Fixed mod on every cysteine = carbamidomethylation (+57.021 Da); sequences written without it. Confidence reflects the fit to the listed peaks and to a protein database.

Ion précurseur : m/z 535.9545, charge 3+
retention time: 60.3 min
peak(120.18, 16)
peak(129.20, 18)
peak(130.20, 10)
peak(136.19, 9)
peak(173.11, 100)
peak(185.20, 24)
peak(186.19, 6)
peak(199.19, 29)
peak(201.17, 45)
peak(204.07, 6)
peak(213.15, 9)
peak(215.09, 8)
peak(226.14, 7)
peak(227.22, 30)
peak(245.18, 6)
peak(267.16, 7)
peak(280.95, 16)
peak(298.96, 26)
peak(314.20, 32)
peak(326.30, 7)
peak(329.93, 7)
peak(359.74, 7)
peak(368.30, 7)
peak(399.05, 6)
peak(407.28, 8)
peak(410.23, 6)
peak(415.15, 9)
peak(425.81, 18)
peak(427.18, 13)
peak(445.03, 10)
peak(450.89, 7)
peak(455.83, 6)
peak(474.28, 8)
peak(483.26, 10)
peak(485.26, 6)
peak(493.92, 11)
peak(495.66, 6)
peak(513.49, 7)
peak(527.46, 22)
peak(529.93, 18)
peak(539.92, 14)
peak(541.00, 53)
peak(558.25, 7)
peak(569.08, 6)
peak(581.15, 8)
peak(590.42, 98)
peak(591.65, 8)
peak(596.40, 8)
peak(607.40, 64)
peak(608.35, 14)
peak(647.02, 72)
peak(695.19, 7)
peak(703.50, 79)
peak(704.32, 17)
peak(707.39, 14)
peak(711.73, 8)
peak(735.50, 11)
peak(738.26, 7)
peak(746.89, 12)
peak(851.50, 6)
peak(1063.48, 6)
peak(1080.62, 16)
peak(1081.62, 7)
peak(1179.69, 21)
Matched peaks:
- y5, 607.40
- y6 +K, 735.50
- y6 2+, 368.30
- y7 2+ +D, 425.81
- y8 2+ +D, 483.26
- y9 +D, 1080.62
- y9 2+, 541.00
- y10 +V, 1179.69
- y10 2+, 590.42
- y11 2+ +I, 647.02
- y12 2+ +L, 703.50
- b2 +SL, 201.17
- b3 +L, 314.20
- y8-H2O 2+, 474.28
- y9-NH3, 1063.48
- b10-H2O 2+, 539.92
- b13-H2O 2+, 707.39
- a2, 173.11
- b4 or b8-H2O 2+, 427.18
- imm(F), 120.18
- y5 iso1, 608.35
- y9 iso1, 1081.62
Candidate sequences:
  SLLIVDDDKPFSTR - very strong, 99%
PTMs: none
Theoretical neutral mass: 1604.8410 Da
Precursor error: +0.4 ppm
Explained intensity: 62%
Bonds covered: 8 of 13
Stretches of unproven order: S1-L2, P10-R14

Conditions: The specimen is from Methylorubrum extorquens PA1. Digested with trypsin. Data were collected with HCD fragmentation on Orbitrap Fusion. MS2 resolution: low (0.5 m/z tolerance).